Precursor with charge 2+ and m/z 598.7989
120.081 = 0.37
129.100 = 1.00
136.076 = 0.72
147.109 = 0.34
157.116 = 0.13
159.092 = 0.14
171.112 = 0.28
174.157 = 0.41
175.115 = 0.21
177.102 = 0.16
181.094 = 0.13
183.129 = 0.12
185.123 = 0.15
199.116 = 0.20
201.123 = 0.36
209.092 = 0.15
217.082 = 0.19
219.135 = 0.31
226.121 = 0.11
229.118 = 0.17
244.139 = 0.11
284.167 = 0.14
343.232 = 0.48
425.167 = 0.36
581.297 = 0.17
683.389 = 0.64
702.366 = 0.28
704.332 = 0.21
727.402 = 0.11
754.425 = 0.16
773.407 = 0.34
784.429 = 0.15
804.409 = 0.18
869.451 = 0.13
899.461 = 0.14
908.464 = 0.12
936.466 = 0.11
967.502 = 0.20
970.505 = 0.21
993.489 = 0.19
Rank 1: EPTDAPGWPVK
Conf.: 99%
Close rivals: none found
PTMs: none
Mass error: -3.4 ppm
Intensity explained: 23%
Precursor neutral mass: 1195.583 Da
Order taken from the database: E1-P2, P6-W8, P9-K11
Interpreted peaks: {"343.232": "y3 +PVK", "683.389": "y6 +PGW", "754.425": "y7 +A", "869.451": "y8 +D", "970.505": "y9 +T", "209.092": "b2-H2O", "425.167": "b4-H2O", "159.092": "immonium W"}
Probable second peptide in the scan: GFGYAGSVFHR, 2+, precursor 599.30. Ions: y6 702.366, y7 773.407, y8 936.466, y9 993.489

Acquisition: Digestion enzyme: trypsin.